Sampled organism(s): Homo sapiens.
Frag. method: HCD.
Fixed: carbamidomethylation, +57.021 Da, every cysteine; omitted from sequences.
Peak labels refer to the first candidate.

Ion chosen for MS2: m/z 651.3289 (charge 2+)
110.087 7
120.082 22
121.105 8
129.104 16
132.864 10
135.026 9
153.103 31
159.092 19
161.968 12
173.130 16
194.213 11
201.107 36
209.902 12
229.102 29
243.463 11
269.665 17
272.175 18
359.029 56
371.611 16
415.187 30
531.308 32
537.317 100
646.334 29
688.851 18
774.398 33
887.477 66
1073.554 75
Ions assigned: 159.092 (imm. W); 201.107 (a2); 229.102 (b2); 272.175 (y2); 415.187 (b3); 531.308 (y4); 646.334 (y5); 774.398 (y6); 887.477 (y7); 1073.554 (y8)
Best candidate: PMWLQDMKPR
Reliability: 0.99
Next best: none in contention
Precursor mass error: +0.9 ppm
Matched intensity: 50%
From protein: V-set and transmembrane domain-containing protein 2A (VSTM2A, Q8TAG5)
Species: Homo sapiens
Precursor neutral mass: 1300.643 Da